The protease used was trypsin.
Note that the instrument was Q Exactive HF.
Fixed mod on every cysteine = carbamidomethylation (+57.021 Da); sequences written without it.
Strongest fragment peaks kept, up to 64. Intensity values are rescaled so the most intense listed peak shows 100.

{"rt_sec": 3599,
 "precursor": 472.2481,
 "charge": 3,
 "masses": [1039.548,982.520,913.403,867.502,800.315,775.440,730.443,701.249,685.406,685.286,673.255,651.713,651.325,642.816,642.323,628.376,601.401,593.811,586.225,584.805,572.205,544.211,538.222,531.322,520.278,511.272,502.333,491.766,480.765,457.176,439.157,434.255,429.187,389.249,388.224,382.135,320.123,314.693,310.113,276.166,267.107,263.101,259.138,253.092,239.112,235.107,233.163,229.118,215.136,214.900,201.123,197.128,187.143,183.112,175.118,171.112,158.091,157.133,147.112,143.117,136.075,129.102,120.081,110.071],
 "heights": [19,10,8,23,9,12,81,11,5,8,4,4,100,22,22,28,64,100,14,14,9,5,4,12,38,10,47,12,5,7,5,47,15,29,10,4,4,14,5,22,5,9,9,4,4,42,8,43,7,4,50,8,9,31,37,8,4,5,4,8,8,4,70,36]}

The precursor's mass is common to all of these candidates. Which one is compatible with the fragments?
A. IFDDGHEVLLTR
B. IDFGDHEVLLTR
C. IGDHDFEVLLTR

(B)
Matched b and y fragment ions: 13 for A, 17 for B and 11 for C.

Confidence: 99%
Marked peaks:
mz,ion
110.071,H immonium
120.081,F immonium
158.091,y1-17
175.118,y1
187.143,internal-LT-28
197.128,internal-LT-18
201.123,a2
215.136,internal-LT
229.118,b2
235.107,internal-DF-28
239.112,internal-HE-28
253.092,internal-DH
259.138,y2-17
263.101,internal-DF
267.107,internal-HE
276.166,y2
310.113,internal-GDH
320.123,internal-DFG
382.135,internal-DHE
389.249,y3
434.255,y7^2+
439.157,internal-GDHE
491.766,y8^2+
502.333,y4
511.272,y9-18^2+
520.278,y9^2+
584.805,y10-18^2+
593.811,y10^2+
601.401,y5
642.323,y11-18^2+
642.816,y11-17^2+
651.325,y11^2+
685.286,b6
730.443,y6
867.502,y7
913.403,b8
982.520,y8
1039.548,y9